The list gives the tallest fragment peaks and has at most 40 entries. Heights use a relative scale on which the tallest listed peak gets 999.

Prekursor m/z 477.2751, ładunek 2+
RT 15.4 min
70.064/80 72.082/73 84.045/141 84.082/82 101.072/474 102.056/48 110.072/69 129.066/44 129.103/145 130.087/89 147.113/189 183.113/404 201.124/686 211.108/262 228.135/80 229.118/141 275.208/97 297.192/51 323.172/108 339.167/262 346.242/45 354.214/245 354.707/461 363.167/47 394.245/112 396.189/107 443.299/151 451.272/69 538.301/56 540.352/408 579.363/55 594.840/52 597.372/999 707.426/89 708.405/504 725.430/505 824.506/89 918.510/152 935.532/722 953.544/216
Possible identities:
  EVQGPPAKK (0.99)
Modified residues: none
Chemical formula: C42H72N12O13
Calculated mass: 952.5342 Da
Cleavages seen: 8 of 8
Neutral mass: 952.536 Da
Peak labels: 70.06 (imm P), 72.08 (imm V), 84.05 (imm E-H2O), 84.08 (imm K-NH3), 101.07 (imm Q), 102.06 (a1), 129.10 (y1-H2O), 130.09 (y1-NH3), 147.11 (y1), 201.12 (a2), 211.11 (b2-H2O), 228.14 (int(VQ)), 229.12 (b2), 275.21 (y2), 297.19 (int(PAK)), 323.17 (int(GPPA)), 339.17 (b3-H2O), 346.24 (y3), 354.71 (y7-NH3^2), 394.25 (int(PPAK)), 396.19 (b4-H2O), 443.30 (y4), 540.35 (y5), 597.37 (y6), 708.41 (y7-NH3), 725.43 (y7), 824.51 (y8), 953.54 (p)

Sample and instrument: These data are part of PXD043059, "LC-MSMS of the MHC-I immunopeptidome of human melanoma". The sample was sourced from Homo sapiens. Was there a digestion step? No, the peptides were measured without protease treatment. The peptides were measured on orbitrap.